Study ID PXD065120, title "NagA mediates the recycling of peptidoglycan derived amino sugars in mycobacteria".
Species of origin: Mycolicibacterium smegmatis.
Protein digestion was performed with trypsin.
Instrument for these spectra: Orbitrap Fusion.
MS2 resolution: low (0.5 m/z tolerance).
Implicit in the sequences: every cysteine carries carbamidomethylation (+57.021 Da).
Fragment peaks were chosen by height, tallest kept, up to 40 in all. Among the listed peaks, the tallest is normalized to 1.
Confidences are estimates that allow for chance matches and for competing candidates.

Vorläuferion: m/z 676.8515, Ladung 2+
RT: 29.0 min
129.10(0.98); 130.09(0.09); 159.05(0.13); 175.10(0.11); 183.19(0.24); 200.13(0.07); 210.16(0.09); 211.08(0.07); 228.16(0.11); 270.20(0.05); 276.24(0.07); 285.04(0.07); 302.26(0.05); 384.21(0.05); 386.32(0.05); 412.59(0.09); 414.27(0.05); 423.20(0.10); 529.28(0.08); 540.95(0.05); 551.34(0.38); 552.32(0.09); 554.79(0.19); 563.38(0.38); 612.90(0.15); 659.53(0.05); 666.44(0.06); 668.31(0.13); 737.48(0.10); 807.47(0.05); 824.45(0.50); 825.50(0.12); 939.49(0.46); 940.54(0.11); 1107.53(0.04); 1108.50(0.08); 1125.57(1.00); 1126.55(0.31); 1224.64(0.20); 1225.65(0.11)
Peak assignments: 1125.57 = y9; 824.45 = y7; 939.49 = y8; 563.38 = y9++; 551.34 = y4; 1126.55 = y9 isotope; 1224.64 = y10; 612.90 = y10++; 159.05 = W immonium; 825.50 = y7 isotope; 228.16 = b2; 1225.65 = y10 isotope; 175.10 = y1; 940.54 = y8 isotope; 423.20 = y3; 737.48 = y6; 552.32 = y4 isotope; 210.16 = b2-H2O; 412.59 = y7++; 529.28 = b4; 1108.50 = y9-NH3; 276.24 = y2; 200.13 = a2; 666.44 = y5; 414.27 = b3; 807.47 = y7-NH3; 386.32 = a3; 1107.53 = y9-H2O
Match: KVWDSADKFTR
Confidence: very strong, 99%
Chemical formula: C61H93N17O18
Monoisotopic mass: 1351.6884 Da
Mass error: -0.0 ppm
Intensity explained: 71%
Bonds covered: 10 of 10
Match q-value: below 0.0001
Taxon: Mycolicibacterium smegmatis
Neutral mass: 1351.688 Da
Residues whose order the peaks leave open: none